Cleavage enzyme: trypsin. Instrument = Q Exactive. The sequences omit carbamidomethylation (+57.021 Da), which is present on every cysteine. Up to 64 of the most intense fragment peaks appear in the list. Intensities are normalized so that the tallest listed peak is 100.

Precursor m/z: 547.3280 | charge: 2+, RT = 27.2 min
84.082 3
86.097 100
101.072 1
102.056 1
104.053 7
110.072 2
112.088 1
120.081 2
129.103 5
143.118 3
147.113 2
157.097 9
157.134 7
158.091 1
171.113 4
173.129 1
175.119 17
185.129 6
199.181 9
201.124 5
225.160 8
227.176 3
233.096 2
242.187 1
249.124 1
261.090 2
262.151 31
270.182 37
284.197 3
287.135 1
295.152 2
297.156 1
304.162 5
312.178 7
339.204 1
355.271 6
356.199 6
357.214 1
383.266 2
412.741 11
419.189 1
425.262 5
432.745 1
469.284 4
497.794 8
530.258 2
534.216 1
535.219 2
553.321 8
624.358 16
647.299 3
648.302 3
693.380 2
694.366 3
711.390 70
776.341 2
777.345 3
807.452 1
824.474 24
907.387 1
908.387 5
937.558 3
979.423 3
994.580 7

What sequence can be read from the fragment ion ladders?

Precursor neutral mass is 1092.641 Da (m/z 547.3280, charge state 2+).

Reading from the C-terminal end, the y series starts at water plus a proton (19.018):
y1 175.119: +156.101 = R
y2 312.178: +137.059 = H
y3 425.262: +113.084 = L/I
y4 553.321: +128.059 = Q
y5 624.358: +71.037 = A
y6 711.390: +87.032 = S
y7 824.474: +113.084 = L/I
y8 937.558: +113.084 = L/I
y9 994.580: +57.022 = G
End of the y ladder to MH+: 99.07 = V

b ladder as read from the N-terminus, with a proton (1.007) as the base:
b ion 157.097: +156.090 = a gap that may be R, or G + V (this step gives no order)
b ion 270.182: +113.085 = L/I
b ion 383.266: +113.084 = L/I

Answer: the peptide is VGLISAQLHR, with calculated mass 1092.640 Da. The ladders do not distinguish L from I.

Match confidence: secure, 99%
Peak labels:
Imm-L/I: 86.097
Imm-Q: 101.072
Imm-H: 110.072
Imm-R-NH3: 112.088
a2: 129.103
GL-CO internal: 143.118
b2: 157.097
y1-NH3: 158.091
GL internal: 171.113
IS-CO internal: 173.129
y1: 175.119
LI-CO internal: 199.181
IS internal: 201.124
LI internal: 227.176
a3: 242.187
b3: 270.182
GLI internal: 284.197
SAQ internal: 287.135
y2-NH3: 295.152
y2: 312.178
a4: 355.271
y6++: 356.199
b4: 383.266
y7++: 412.741
y3: 425.262
y8++: 469.284
y9++: 497.794
y4: 553.321
y5: 624.358
y6-H2O: 693.380
y6-NH3: 694.366
y6: 711.390
y7-NH3: 807.452
y7: 824.474
y8: 937.558
y9: 994.580